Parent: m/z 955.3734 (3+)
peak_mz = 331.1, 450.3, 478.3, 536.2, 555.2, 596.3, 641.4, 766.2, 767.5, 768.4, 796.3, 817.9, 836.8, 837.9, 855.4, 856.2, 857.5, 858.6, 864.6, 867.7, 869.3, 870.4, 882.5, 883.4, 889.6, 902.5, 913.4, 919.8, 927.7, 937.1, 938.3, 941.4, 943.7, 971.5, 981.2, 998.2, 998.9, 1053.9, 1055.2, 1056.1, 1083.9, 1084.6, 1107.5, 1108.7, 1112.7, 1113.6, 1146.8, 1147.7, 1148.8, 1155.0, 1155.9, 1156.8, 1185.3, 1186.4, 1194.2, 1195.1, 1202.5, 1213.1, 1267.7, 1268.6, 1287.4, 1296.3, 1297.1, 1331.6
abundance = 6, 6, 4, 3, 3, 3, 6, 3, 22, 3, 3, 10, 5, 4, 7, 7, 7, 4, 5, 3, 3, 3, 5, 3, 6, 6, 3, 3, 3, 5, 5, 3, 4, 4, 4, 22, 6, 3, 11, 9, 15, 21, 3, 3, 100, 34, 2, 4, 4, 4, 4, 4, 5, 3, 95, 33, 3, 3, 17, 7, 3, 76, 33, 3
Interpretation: C[Carbamidomethyl]LGFYGGDAC[Carbamidomethyl]ETPQAEHC[Carbamidomethyl]FQGC[Carbamidomethyl]SGR [99%]
PTMs: carbamidomethylation on C1, carbamidomethylation on C10, carbamidomethylation on C18 and carbamidomethylation on C22
Formula: C117H170N36O41S4
Monoisotopic mass: 2863.1207 Da
Error: -7.8 ppm
Matched intensity: 57%
Bonds covered: 13 of 24
Protein: EGF-like domain-containing protein (CHLRE_04g211900v5, A0A2K3DU03)
Position in protein: 226-250
Organism: Chlamydomonas reinhardtii
Neutral mass: 2863.098 Da
Order not shown by the fragments: C1-L2, P13-H17, C18-Q20, G21-R25
Marked peaks:
- b3, 331.1
- b4, 478.3
- y5, 536.2
- b5, 641.4
- y13^2, 767.5
- y14^2, 817.9
- y15^2, 882.5
- b9, 941.4
- y8, 971.5
- y17^2, 998.2
- y18^2, 1055.2
- y19^2, 1083.9
- y20^2, 1112.7
- y21^2, 1194.2
- y22^2, 1267.7
- y23^2, 1296.3
- b12, 1331.6

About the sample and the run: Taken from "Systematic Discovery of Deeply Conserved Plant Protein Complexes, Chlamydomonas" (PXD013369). This one is from Chlamydomonas reinhardtii. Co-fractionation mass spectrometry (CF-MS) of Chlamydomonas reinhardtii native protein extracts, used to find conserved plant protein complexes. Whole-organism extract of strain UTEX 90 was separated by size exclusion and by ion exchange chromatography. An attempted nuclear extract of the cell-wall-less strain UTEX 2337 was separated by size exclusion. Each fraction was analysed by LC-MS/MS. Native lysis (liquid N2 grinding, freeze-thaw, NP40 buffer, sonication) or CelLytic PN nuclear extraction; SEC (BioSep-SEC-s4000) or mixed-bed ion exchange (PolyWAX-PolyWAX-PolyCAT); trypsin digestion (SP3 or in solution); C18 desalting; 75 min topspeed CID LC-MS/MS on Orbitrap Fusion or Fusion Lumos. Enzymatic digestion was performed using trypsin. Expect fragment mass errors of up to 0.5 m/z.